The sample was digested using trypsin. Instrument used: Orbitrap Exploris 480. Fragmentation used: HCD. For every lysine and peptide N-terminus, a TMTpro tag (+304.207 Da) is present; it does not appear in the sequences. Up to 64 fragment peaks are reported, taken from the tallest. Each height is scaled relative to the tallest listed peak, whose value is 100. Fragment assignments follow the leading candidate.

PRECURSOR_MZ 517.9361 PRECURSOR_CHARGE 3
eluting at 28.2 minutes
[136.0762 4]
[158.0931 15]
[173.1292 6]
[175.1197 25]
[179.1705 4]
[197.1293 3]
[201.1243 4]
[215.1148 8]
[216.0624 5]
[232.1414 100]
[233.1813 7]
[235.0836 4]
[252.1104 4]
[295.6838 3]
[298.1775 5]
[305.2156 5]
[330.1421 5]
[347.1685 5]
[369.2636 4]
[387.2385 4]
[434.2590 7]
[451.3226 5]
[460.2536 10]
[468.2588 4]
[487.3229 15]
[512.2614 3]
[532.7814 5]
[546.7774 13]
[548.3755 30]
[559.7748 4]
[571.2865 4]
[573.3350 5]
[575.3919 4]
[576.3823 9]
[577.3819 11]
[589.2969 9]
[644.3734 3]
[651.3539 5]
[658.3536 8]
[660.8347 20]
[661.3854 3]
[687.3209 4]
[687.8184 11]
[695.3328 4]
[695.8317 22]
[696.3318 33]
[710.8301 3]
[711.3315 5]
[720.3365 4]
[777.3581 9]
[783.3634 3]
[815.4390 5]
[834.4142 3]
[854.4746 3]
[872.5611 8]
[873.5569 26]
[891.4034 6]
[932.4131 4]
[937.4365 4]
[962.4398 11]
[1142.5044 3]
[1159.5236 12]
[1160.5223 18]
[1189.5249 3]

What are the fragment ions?
y1 +R = 175.1197, y2 +G = 232.1414, y3 +D = 347.1685, y4 +L = 460.2536, y5 +E = 589.2969, y6 +M = 720.3365, y7 +G = 777.3581, y8 +N = 891.4034, y9 +A = 962.4398, y10²⁺ +R = 559.7748, b1 +E = 434.2590, b2²⁺ +R = 295.6838, b7²⁺ = 546.7774, b9²⁺ +LD = 660.8347, y1-NH3 = 158.0931, y2-NH3 = 215.1148, y3-NH3 = 330.1421, y5-H2O = 571.2865, b2-NH3 = 573.3350, b3-NH3 = 644.3734, b5-NH3 = 815.4390, parent-NH3³⁺ = 512.2614, whole tag = 305.2156

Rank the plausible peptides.
ERANGMELDGR
Probability correct: 0.99

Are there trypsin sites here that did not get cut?
1: after R2.